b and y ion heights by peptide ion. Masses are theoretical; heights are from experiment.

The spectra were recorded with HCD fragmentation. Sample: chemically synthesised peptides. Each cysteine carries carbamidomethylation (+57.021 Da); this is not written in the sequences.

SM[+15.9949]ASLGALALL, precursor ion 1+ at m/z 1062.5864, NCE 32
235.075 | 77 (b2)
245.186 | 9 (y2)
306.112 | 100 (b3)
316.223 | 7 (y3)
393.144 | 49 (b4)
506.228 | 27 (b5)
563.249 | 32 (b6)
634.286 | 88 (b7)
747.371 | 63 (b8)
818.408 | 48 (b9)
931.492 | 8 (b10)

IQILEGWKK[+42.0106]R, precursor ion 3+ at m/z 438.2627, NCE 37
175.119 | 27 (y1)
237.163 | 3 (y3++)
242.150 | 27 (b2)
330.203 | 5 (y4++)
345.224 | 34 (y2)
355.234 | 4 (b3)
358.714 | 30 (y5++)
423.235 | 20 (y6++)
473.319 | 49 (y3)
479.777 | 33 (y7++)
536.319 | 9 (y8++)
659.399 | 18 (y4)
716.420 | 100 (y5)
845.463 | 85 (y6)
958.547 | 54 (y7)
1071.631 | 3 (y8)

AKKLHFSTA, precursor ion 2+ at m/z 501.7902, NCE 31
191.103 | 66 (y2)
200.139 | 31 (b2)
363.227 | 36 (b6++)
406.742 | 31 (b7++)
441.318 | 17 (b4)
457.266 | 35 (b8++)
466.272 | 44 (y8++)
562.262 | 35 (y5)
578.377 | 30 (b5)
675.346 | 25 (y6)
725.446 | 32 (b6)
803.441 | 100 (y7)
812.478 | 20 (b7)

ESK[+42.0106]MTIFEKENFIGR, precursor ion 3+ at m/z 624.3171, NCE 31
175.119 | 11 (y1)
232.140 | 23 (y2)
345.224 | 13 (y3)
387.187 | 14 (b3)
432.240 | 25 (y7++)
492.293 | 14 (y4)
496.762 | 15 (y8++)
570.296 | 100 (y9++)
606.336 | 34 (y5)
626.838 | 44 (y10++)
677.362 | 98 (y11++)
735.378 | 54 (y6)
742.882 | 96 (y12++)
827.935 | 16 (y13++)
863.473 | 44 (y7)
871.451 | 10 (y14++)
992.516 | 36 (y8)
1139.584 | 51 (y9)
1252.668 | 3 (y10)
1353.716 | 3 (y11)

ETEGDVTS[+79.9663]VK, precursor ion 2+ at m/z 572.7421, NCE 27
147.113 | 62 (y1)
231.098 | 22 (b2)
246.181 | 26 (y2)
413.180 | 34 (y3)
457.697 | 11 (y8++)
613.296 | 31 (y5)
728.323 | 14 (y6)
785.344 | 100 (y7)
914.387 | 30 (y8)

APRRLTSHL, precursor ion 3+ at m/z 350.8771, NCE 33
132.102 | 80 (y1)
169.097 | 5 (b2)
241.153 | 35 (b4++)
269.161 | 24 (y2)
297.695 | 5 (b5++)
325.198 | 10 (b3)
348.219 | 27 (b6++)
363.716 | 4 (y6++)
391.735 | 100 (b7++)
457.241 | 5 (y4)
460.265 | 63 (b8++)
481.299 | 4 (b4)
490.293 | 4 (y8++)
782.463 | 41 (b7)